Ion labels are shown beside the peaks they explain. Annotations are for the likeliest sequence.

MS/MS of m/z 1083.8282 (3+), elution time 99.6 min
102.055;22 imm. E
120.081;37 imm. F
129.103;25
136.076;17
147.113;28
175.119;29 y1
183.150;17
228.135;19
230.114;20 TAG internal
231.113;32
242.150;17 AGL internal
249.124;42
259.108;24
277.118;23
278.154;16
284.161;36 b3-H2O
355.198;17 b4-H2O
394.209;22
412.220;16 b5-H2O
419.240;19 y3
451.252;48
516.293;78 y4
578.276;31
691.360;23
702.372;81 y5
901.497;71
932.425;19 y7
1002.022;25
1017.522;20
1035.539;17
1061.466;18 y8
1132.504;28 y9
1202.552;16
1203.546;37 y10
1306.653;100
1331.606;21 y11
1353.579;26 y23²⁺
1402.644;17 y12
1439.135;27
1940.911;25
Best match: LSTAGLFQTDC(+57.02)EHADSLAQAAEDDWPPFR as its M+1 isotope
Confidence: high, 90%
Calculated monoisotopic mass: 3247.4517 Da | Explained intensity: 45%

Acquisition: Source species: Homo sapiens. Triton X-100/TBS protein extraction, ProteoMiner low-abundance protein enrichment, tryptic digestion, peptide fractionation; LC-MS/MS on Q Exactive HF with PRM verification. Recorded for this sample: material: bladder tissue; method: LC-MS/MS, Q Exactive HF. Protease for the digest: trypsin. Peptide fragmentation: HCD.